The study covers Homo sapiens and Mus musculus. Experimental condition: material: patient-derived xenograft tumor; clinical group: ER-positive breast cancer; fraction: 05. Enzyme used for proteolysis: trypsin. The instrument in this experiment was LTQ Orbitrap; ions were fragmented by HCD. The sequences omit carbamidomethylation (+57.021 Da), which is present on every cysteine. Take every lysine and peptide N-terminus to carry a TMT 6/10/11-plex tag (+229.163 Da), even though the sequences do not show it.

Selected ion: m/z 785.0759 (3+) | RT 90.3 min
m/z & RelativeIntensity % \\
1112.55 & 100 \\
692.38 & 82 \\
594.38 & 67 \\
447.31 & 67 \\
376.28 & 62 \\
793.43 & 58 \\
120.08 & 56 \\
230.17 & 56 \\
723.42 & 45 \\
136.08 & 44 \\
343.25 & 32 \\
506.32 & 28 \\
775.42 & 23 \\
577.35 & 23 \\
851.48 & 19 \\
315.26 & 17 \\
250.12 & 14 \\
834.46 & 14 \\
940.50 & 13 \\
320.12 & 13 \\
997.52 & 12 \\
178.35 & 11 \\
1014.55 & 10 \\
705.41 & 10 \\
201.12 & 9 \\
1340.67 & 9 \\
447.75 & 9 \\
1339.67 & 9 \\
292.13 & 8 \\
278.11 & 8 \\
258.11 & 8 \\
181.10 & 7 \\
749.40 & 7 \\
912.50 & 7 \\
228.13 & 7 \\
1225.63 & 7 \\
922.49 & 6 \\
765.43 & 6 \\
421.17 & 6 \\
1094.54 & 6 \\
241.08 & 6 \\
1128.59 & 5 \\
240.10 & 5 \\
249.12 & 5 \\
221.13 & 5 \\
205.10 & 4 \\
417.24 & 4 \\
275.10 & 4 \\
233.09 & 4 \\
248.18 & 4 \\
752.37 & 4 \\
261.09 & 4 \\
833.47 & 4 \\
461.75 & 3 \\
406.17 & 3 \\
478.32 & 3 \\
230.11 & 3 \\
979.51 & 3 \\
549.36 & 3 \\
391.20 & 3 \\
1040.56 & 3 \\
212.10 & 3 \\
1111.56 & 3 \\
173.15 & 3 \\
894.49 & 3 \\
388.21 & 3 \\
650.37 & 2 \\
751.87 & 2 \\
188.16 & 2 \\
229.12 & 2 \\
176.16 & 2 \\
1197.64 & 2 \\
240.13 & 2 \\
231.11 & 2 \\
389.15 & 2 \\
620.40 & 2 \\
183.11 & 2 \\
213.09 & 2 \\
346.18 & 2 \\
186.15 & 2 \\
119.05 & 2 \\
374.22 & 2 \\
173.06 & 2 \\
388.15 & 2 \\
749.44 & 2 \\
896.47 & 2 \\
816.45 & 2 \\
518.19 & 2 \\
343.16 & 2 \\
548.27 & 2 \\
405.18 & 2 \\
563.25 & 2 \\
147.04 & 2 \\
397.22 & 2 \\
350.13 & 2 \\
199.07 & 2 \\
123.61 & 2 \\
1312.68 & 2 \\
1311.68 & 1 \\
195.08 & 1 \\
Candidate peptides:
- IYADTFGDINYQEFAK, probability 99%
PTMs: only the fixed ones
Chemical formula: C104[13C]8H163N21[15N]2O32
Calculated mass: 2352.2044 Da
Precursor error: +0.6 ppm
Share of listed intensity explained: 89%
Bond coverage: 15 of 15
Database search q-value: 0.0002
Residues the ladder does not order: none
Peak annotations:
* 120.08 = immonium F
* 136.08 = immonium Y
* 173.06 = int GD
* 201.12 = int DI-CO
* 205.10 = int FG
* 221.13 = int TF-CO
* 228.13 = int IN
* 229.12 = int DI
* 230.11 = int QE-CO
* 230.17 = tag ion
* 231.11 = int TF-H2O
* 240.10 = int QE-H2O
* 249.12 = int TF
* 250.12 = int NY-CO
* 258.11 = int QE
* 278.11 = int NY
* 292.13 = int YQ
* 315.26 = a1
* 320.12 = int FGD
* 343.16 = int DIN
* 343.25 = b1
* 350.13 = int YAD
* 376.28 = y1
* 391.20 = int INY
* 405.18 = int QEF
* 406.17 = int NYQ
* 417.24 = y5-H2O++
* 421.17 = int YQE
* 447.31 = y2
* 478.32 = a2
* 506.32 = b2
* 549.36 = a3
* 577.35 = b3
* 594.38 = y3
* 692.38 = b4
* 705.41 = y4-H2O
* 723.42 = y4
* 765.43 = a5
* 775.42 = b5-H2O
* 793.43 = b5
* 833.47 = y5-H2O
* 834.46 = y5-NH3
* 851.48 = y5
* 912.50 = a6
* 922.49 = b6-H2O
* 940.50 = b6
* 979.51 = b7-H2O
* 997.52 = b7
* 1014.55 = y6
* 1094.54 = b8-H2O
* 1111.56 = y7-NH3
* 1112.55 = b8
* 1128.59 = y7
* 1197.64 = a9
* 1225.63 = b9
* 1311.68 = a10
* 1312.68 = a10 iso1
* 1339.67 = b10
* 1340.67 = b10 iso1